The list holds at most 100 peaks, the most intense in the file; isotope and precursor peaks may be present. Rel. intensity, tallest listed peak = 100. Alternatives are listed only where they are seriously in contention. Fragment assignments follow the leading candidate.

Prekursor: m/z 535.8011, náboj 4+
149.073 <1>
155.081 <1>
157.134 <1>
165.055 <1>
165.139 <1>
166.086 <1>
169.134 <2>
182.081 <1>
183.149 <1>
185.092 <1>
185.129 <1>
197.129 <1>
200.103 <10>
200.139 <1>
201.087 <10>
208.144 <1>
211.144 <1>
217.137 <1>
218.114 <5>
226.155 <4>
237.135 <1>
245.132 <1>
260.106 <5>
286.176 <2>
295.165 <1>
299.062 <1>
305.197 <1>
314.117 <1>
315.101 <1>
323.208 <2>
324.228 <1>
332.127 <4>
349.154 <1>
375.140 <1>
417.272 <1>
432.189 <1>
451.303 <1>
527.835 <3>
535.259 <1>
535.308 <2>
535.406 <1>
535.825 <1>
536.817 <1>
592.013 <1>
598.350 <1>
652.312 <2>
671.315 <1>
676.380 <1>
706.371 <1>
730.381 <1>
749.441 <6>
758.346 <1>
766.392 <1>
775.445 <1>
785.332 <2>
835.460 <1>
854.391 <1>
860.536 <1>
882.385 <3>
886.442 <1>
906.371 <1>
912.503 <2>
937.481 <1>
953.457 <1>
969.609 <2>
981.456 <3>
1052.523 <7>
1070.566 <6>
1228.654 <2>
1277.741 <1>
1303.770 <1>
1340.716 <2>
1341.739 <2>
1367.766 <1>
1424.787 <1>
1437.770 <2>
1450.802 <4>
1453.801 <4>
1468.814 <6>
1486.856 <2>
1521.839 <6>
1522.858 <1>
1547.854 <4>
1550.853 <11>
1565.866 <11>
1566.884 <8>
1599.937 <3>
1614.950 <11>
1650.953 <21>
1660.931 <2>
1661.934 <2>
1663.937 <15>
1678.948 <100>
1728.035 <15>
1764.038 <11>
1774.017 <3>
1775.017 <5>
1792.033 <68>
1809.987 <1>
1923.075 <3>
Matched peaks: 218.114 is y2; 349.154 is y3; 226.155 is b2; 323.208 is b3; 451.303 is b4; 1367.766 is b12; 1468.814 is b13; 1565.866 is b14; 1678.948 is b15; 1792.033 is b16; 1923.075 is b17; 200.103 is y2-H2O; 201.087 is y2-NH3; 332.127 is y3-NH3; 208.144 is b2-H2O; 305.197 is b3-H2O; 1303.770 is b12-CH4SO; 1450.802 is b13-H2O; 1547.854 is b14-H2O; 1614.950 is b15-CH4SO; 1660.931 is b15-H2O; 1728.035 is b16-CH4SO; 1774.017 is b16-H2O; 1775.017 is b16-NH3; 1650.953 is a15; 1764.038 is a16; 169.134 is int PV-CO; 183.149 is int PL-CO; 197.129 is int PV; 211.144 is int PL; 217.137 is int LM-CO; 245.132 is int LM; 260.106 is int MQ; 324.228 is int PLL; 1661.934 is b15-H2O isotope
Likeliest peptide: KPPKPVSKM[Oxidation]RMATPLLMQA [0.50]; KPPKPVSKMRM[Oxidation]ATPLLMQA [0.40]
The peaks do not settle the modification site.
Species: Homo sapiens

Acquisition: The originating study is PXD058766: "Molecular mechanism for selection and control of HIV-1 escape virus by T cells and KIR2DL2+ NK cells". Organisms in this study: Homo sapiens and Human immunodeficiency virus 1. There was no protease digestion in this experiment. The peptides were measured on Q Exactive HF.